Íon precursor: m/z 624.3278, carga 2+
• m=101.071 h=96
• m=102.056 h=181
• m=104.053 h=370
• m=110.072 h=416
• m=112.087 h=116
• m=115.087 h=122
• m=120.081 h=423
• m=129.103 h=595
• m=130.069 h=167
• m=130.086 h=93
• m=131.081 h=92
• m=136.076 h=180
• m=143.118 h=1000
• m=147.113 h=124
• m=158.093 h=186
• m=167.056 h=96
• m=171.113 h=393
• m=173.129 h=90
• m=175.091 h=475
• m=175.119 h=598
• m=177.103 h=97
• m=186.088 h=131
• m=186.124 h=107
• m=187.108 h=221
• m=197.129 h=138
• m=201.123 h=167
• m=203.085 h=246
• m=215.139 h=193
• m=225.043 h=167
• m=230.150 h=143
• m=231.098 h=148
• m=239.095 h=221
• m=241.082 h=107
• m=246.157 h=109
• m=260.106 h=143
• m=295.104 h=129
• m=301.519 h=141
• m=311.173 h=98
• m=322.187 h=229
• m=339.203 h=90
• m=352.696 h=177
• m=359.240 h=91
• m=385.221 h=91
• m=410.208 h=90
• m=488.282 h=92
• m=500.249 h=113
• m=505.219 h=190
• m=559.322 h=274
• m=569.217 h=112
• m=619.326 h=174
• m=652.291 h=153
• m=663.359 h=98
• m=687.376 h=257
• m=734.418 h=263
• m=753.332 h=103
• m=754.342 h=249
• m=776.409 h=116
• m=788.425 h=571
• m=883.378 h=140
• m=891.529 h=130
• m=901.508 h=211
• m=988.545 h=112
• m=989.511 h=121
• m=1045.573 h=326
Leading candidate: MAGSLTQAEIAR
Posterior probability: 99%
Alternatives: nothing close
PTMs: none; Theoretical neutral mass: 1246.6340 Da; Error: +5.7 ppm; Share of listed intensity explained: 34%; Bonds covered: 10 of 11; Source protein: ROK family transcriptional regulator (OGH68_29055, A0ABY6IDM1); Protein's organism: Streptomyces peucetius; Residues whose order the peaks leave open: M1-A2
Interpreted peaks:
y1: 175.119
y7: 788.425
a2: 175.091
immonium M: 104.053
y10: 1045.573
y5: 559.322
y6: 687.376
b2: 203.085
y8: 901.508
y1-NH3: 158.093
immonium E: 102.056
b3: 260.106
immonium R-NH3: 112.087
y9: 988.545
y2: 246.157
immonium Q: 101.071
y4: 488.282
y3: 359.240

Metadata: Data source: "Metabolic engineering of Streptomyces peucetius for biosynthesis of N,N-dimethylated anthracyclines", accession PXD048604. This one is from Streptomyces peucetius subsp. caesius. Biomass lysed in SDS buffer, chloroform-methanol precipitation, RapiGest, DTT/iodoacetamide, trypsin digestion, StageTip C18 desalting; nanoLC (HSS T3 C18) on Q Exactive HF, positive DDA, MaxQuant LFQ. Protein digestion was performed with trypsin. Setup: Q Exactive HF, HCD.